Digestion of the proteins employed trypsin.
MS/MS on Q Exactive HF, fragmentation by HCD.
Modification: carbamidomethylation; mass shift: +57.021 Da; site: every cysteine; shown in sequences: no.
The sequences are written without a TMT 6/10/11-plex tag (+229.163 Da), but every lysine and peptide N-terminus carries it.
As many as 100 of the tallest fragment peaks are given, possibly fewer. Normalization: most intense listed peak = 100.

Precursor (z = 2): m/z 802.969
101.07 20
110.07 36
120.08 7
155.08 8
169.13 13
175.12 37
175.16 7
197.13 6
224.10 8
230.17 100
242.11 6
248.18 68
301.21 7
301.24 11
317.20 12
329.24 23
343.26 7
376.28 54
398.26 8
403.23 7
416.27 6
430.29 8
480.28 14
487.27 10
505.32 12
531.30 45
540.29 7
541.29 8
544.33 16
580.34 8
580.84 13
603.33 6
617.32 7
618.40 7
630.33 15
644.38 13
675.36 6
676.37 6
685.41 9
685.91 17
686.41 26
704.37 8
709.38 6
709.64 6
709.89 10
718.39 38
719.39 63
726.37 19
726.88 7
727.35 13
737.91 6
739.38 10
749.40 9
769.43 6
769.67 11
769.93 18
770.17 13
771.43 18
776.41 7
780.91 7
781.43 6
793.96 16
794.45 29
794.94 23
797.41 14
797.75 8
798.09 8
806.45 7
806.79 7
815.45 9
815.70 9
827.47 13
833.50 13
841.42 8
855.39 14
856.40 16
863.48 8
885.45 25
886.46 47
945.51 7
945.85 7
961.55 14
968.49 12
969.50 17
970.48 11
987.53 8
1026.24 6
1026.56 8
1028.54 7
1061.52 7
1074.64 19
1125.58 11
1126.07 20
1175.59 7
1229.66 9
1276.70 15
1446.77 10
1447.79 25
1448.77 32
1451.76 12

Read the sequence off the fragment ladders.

The neutral mass calculated from the precursor m/z 802.969 and charge 2+ is 1603.923 Da.

For the y series, read from the C-terminus and start from water plus a proton (19.018):
y1 376.28: +357.26 = K(+229.16)
y2 505.32: +129.04 = E
y3 618.40: +113.08 = L/I
y5 833.50: +215.10 = perhaps N + T, or Q + S (order unknown)
y6 961.55: +128.05 = Q
y7 1074.64: +113.09 = L/I
y9 1276.70: +202.06 = perhaps A + M, or D + S (order unknown)
Last y -> MH+ (whole peptide): 328.23 = V with the terminal +229.16

b series, N-terminal residue first, counted from a proton (1.007):
b1 329.24: +328.23 = V with the terminal +229.16
b2 416.27: +87.03 = S
b3 531.30: +115.03 = D
b4 644.38: +113.08 = L/I
b? 987.53: +343.15 = a gap (residues unknown)
b? 1229.66: +242.13 = perhaps E + L/I (order unknown)
Subtract the last b ion from the whole peptide (MH+, less water): 357.26 = K(+229.16)

Putting the steps together: VSDLQ[215.10 Da]LEK. This is not a full sequence. L is written for L/I.

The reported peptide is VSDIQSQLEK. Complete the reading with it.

Gap 215.10 -> SQ (215.091)
Peptide mass: 1603.919 Da (calculated).

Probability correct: 0.99
Matched peaks: 230.17 -> whole tag, 376.28 -> y1, 531.30 -> b3, 794.45 -> precursor-NH3²⁺, 329.24 -> b1, 101.07 -> imm. Q, 1074.64 -> y7, 793.96 -> precursor-H2O²⁺, 1276.70 -> y9, 630.33 -> y9-NH3²⁺, 961.55 -> y6, 833.50 -> y5, 644.38 -> b4, 505.32 -> y2, 301.24 -> a1, 1229.66 -> b9, 398.26 -> b2-H2O, 987.53 -> b7, 618.40 -> y3, 416.27 -> b2